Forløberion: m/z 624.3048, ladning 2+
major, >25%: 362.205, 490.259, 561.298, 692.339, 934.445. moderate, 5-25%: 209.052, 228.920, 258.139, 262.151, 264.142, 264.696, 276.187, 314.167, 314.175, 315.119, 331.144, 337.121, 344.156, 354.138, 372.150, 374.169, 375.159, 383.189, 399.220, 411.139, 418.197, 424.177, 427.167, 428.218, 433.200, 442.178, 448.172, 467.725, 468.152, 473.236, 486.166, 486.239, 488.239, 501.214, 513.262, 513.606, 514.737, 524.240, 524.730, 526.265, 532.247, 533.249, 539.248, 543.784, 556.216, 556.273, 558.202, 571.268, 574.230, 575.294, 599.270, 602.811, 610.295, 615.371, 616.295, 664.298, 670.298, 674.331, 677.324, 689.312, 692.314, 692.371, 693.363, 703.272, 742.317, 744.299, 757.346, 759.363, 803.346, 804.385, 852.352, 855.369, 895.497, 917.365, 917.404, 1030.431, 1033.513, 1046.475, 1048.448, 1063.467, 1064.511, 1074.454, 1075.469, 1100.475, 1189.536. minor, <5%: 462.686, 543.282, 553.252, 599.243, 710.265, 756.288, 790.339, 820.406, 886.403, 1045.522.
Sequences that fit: {"ALENQMAQSQK": "firm, 99%"}
Intensity explained: 44%
Cleavages seen: 7 of 10
Protein match: Sensor kinase CckA (cckA, P0DOA0)
Location: 554-564
Species: Brucella abortus
Observed mass: 1246.595 Da
Assignments:
  561.298 y5
  692.339 y6
  934.445 y8
  362.205 y3
  490.259 y4
  467.725 y8^2+
  556.273 b5
  473.236 y4-17
  1046.475 y9-17
  1063.467 y9
  314.167 b3
  532.247 y9^2+
  670.298 b6-17
  674.331 y6-18
  331.144 int QMA
  344.156 int QSQ
  917.404 y8-17
  428.218 b4
  372.150 int ENQ
  539.248 b5-17
  886.403 b8
  543.282 y5-18
  820.406 y7

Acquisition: The material is from Brucella abortus. Recorded for this sample: material: cell lysate; extract: Strep-tag affinity pull-down of MpcA (MagStrep XT beads). The digestion used trypsin. Instrument: timsTOF Pro.